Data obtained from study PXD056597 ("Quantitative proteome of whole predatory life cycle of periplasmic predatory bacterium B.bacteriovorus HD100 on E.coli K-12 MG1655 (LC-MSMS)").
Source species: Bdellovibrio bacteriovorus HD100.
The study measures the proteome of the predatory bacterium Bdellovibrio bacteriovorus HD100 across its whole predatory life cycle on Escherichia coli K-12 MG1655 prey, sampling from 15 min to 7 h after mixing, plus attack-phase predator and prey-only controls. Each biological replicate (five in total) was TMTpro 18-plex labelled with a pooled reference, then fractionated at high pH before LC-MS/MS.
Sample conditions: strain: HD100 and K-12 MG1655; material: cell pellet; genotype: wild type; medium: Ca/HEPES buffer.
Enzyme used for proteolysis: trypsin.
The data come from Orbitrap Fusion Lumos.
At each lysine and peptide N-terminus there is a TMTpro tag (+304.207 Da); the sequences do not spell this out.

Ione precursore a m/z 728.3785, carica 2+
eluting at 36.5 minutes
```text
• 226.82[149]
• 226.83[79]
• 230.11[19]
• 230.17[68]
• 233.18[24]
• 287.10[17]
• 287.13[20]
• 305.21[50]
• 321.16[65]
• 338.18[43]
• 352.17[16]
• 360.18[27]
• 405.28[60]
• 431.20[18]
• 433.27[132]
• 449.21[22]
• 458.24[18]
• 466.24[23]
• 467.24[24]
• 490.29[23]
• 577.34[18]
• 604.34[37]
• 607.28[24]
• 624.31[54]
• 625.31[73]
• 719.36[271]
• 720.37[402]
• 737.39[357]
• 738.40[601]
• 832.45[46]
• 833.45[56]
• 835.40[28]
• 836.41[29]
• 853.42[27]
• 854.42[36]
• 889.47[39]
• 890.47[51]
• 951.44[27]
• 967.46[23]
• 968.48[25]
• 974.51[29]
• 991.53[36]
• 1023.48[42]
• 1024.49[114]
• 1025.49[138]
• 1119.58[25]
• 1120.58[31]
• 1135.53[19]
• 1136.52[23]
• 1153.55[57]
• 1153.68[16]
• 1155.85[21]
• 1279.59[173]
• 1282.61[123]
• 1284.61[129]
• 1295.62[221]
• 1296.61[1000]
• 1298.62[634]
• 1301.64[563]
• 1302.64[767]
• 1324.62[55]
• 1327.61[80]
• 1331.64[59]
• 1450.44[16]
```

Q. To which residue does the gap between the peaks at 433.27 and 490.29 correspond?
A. Here the gap is 57.02, a match for glycine (G) with its residue mass of 57.02.

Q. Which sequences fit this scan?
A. {"QGNDIGTQYR": 0.99}

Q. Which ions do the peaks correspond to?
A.
mz,ion
338.18,y2
466.24,y3
624.31,y5
737.39,y6
1023.48,y9
433.27,b1
490.29,b2
604.34,b3
719.36,b4
832.45,b5
889.47,b6
321.16,y2-NH3
449.21,y3-NH3
607.28,y5-NH3
720.37,y6-NH3
405.28,a1
287.10,GND internal
287.13,GTQ internal
305.21,tag ion

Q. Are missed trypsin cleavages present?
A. Count: 0.

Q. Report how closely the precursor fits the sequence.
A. The m/z should be 728.3792 in theory, so the error is -1.0 ppm.

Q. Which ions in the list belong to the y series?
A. y2, y3, y5, y6 and y9.

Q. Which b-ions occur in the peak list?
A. b1, b2, b3, b4, b5 and b6.